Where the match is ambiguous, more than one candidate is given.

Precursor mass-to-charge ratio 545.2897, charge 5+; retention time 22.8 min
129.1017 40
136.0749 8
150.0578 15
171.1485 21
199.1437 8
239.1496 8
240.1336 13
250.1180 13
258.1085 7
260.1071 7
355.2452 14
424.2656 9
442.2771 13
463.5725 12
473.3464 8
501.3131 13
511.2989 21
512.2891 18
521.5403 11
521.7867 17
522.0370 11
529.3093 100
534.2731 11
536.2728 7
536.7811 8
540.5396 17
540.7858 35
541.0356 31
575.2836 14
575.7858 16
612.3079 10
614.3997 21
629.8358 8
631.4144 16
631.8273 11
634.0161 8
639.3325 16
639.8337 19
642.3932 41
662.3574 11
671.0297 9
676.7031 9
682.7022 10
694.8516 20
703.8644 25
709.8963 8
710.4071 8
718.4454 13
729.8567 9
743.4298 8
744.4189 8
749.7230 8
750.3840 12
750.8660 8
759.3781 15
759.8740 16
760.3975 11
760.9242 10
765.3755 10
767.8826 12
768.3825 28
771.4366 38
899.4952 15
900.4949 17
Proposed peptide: VVNYPKDNKRKMDETDASSAVKVK
Conf.: 0.60
Peaks accounted for:
129.1017 40 y1-H2O+
136.0749 8 imm. Y
150.0578 15 n/a
171.1485 21 a2+
199.1437 8 b2+
239.1496 8 n/a
240.1336 13 n/a
250.1180 13 n/a
258.1085 7 n/a
260.1071 7 n/a
355.2452 14 n/a
424.2656 9 n/a
442.2771 13 n/a
463.5725 12 n/a
473.3464 8 y4+
501.3131 13 n/a
511.2989 21 n/a
512.2891 18 n/a
521.5403 11 n/a
521.7867 17 n/a
522.0370 11 n/a
529.3093 100 n/a
534.2731 11 n/a
536.2728 7 n/a
536.7811 8 n/a
540.5396 17 n/a
540.7858 35 n/a
541.0356 31 n/a
575.2836 14 n/a
575.7858 16 n/a
612.3079 10 n/a
614.3997 21 n/a
629.8358 8 n/a
631.4144 16 y6+
631.8273 11 n/a
634.0161 8 n/a
639.3325 16 n/a
639.8337 19 n/a
642.3932 41 n/a
662.3574 11 n/a
671.0297 9 n/a
676.7031 9 n/a
682.7022 10 n/a
694.8516 20 n/a
703.8644 25 n/a
709.8963 8 n/a
710.4071 8 n/a
718.4454 13 y7+
729.8567 9 n/a
743.4298 8 n/a
744.4189 8 n/a
749.7230 8 y20+++
750.3840 12 n/a
750.8660 8 n/a
759.3781 15 n/a
759.8740 16 n/a
760.3975 11 n/a
760.9242 10 n/a
765.3755 10 n/a
767.8826 12 n/a
768.3825 28 n/a
771.4366 38 n/a
899.4952 15 n/a
900.4949 17 n/a

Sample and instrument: The sample was prepared from Homo sapiens. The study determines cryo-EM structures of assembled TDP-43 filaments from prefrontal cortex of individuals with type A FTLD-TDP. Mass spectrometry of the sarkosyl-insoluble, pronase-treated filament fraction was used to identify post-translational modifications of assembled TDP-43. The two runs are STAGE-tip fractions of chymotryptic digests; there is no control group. Digestion protease: chymotrypsin. The fragmentation method was HCD, and the measurements were made on Orbitrap Eclipse.